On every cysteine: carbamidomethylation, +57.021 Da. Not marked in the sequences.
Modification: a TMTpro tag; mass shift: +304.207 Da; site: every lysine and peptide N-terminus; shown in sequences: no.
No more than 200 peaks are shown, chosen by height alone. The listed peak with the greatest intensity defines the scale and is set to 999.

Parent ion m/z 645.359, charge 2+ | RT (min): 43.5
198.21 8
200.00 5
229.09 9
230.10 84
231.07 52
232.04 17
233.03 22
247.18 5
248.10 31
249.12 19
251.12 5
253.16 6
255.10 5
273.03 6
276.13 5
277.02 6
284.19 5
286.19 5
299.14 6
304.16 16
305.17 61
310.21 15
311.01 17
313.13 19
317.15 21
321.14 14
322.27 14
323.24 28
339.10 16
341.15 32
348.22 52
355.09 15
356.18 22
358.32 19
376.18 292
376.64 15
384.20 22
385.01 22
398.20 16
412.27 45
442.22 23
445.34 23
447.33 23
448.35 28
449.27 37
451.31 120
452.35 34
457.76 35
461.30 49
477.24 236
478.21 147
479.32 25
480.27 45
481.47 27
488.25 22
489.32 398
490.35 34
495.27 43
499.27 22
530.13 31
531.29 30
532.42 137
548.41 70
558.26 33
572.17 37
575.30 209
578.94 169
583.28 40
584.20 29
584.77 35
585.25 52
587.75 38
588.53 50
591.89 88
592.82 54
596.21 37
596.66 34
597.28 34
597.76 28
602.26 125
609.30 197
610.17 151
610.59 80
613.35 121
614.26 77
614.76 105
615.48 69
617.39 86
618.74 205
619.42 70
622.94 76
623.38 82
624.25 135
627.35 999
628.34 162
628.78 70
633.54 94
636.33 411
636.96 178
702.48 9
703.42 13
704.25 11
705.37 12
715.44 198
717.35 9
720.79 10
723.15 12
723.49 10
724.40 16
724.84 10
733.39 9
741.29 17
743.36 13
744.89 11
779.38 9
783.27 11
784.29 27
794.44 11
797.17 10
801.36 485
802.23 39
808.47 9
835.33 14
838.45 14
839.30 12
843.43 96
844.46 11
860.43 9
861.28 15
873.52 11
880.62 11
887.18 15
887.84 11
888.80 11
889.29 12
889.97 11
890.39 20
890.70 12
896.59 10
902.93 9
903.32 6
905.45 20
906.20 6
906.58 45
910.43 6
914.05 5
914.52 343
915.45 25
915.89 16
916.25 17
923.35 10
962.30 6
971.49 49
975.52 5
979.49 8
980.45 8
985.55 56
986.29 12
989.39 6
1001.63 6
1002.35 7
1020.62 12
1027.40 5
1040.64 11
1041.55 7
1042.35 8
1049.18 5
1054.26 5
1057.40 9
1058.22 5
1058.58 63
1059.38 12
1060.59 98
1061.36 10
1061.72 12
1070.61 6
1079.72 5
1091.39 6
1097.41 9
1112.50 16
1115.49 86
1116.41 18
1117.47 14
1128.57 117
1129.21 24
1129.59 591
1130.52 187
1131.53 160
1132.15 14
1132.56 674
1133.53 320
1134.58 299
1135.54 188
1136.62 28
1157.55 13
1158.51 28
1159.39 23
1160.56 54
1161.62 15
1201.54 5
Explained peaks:
348.22: a1
376.18: y4 or b1
461.30: a2
489.32: b2
490.35: b2+i
575.30: y6
636.33: precursor-H2O²⁺
715.44: b4
801.36: y8
802.23: y8+i
843.43: b5
844.46: b5+i
914.52: y9 or b6
971.49: b7
1058.58: b8
1115.49: b9
1116.41: b9+i
ID: ALPEQAGSGR - 99%
Theoretical neutral mass: 1288.7060 Da; Backbone bonds with an ion: 6 of 9; Protein: Sec-independent protein translocase protein TatC (tatC, A0A291Q4B8); Position in protein: 292-301; Taxon: Streptomyces formicae; Measured neutral mass: 1288.703 Da; Stretches of unproven order: A1-L2, P3-E4, A6-G7

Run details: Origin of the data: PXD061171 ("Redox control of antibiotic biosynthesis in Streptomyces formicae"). The sample originates from Streptomyces formicae. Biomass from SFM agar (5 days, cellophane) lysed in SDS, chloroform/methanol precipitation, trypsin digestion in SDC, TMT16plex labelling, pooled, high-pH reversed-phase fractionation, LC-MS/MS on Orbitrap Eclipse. Peptides were produced with trypsin as the protease. These are CID spectra acquired on Orbitrap Eclipse. Fragments were measured at unit resolution, so match them within 0.5 m/z.